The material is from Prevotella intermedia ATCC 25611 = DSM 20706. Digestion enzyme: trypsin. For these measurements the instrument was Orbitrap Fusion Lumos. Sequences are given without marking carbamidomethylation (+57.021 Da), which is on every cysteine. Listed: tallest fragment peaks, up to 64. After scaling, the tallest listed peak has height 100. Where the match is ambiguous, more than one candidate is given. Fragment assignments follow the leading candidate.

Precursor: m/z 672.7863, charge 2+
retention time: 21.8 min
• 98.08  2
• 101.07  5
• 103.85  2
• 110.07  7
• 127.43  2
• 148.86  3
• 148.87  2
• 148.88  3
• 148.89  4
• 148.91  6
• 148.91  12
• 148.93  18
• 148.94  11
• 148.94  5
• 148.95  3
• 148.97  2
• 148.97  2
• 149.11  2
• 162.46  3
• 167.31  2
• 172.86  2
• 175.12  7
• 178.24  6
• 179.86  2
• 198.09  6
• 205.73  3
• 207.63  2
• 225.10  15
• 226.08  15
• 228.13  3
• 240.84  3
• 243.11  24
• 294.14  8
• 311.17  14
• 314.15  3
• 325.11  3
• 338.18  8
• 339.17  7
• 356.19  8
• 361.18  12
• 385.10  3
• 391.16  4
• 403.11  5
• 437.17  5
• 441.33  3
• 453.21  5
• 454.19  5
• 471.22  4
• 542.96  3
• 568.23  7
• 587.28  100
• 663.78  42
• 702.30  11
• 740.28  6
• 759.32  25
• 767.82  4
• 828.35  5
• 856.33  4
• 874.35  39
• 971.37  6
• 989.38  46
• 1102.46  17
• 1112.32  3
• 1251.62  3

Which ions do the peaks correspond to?
175.12 y(1), 361.18 y(3), 587.28 y(5), 702.30 y(6), 759.32 y(7), 874.35 y(8), 989.38 y(9), 1102.46 y(10), 243.11 b(2), 356.19 b(3), 471.22 b(4), 856.33 y(8)-H2O, 971.37 y(9)-H2O, 225.10 b(2)-H2O, 226.08 b(2)-NH3, 338.18 b(3)-H2O, 339.17 b(3)-NH3, 453.21 b(4)-H2O, 454.19 b(4)-NH3, 568.23 b(5)-H2O, 740.28 b(7)-H2O, 101.07 a(1), 663.78 p-H2O^2, 228.13 int(NI), 403.11 int(DN(deam)GD)

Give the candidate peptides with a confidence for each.
- QNIDN(deam)GDPEGER - 0.99